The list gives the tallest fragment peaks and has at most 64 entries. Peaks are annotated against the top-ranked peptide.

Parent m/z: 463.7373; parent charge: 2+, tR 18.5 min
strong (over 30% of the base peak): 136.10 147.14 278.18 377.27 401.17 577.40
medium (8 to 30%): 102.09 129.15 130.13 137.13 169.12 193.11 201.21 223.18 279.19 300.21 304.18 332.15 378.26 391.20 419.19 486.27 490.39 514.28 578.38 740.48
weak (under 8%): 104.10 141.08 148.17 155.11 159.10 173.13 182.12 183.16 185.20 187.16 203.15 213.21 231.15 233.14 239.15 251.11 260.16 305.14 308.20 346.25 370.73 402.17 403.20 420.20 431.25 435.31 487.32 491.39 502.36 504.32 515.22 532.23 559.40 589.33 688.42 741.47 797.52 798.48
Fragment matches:
147.14 → y1
278.18 → y2
377.27 → y3
490.39 → y4
577.40 → y5
740.48 → y6
370.73 → y6++
797.52 → y7
187.16 → b2
129.15 → y1-H2O
260.16 → y2-H2O
559.40 → y5-H2O
169.12 → b2-H2O
332.15 → b3-H2O
419.19 → b4-H2O
532.23 → b5-H2O
102.09 → a1
159.10 → a2
104.10 → imm. M
136.10 → imm. Y
378.26 → y3 iso1
420.20 → b4-H2O iso1
491.39 → y4 iso1
578.38 → y5 iso1
798.48 → y7 iso1
Peptide: EGYSLVMK
Confidence: 99%
Calculated monoisotopic mass: 925.4579 Da; Precursor error: +2.3 ppm; Matched intensity: 64%; Backbone bonds with an ion: 7 of 7; Source protein: Periplasmic ligand-binding sensor protein (Nmar_0363, A9A475); Position in protein: 494-501; Protein's organism: Nitrosopumilus maritimus; Neutral mass: 925.460 Da; Residues whose order the peaks leave open: none

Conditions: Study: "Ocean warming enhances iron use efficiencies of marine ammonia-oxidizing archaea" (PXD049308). The sample was obtained from Nitrosopumilus maritimus SCM1. Sample details: strain: SCM1; material: whole cells; medium: trace metal clean medium with 1 mM ammonia. Protease: trypsin. MS/MS acquired on Orbitrap Fusion. Low-resolution MS/MS; allow 0.5 m/z on fragment masses.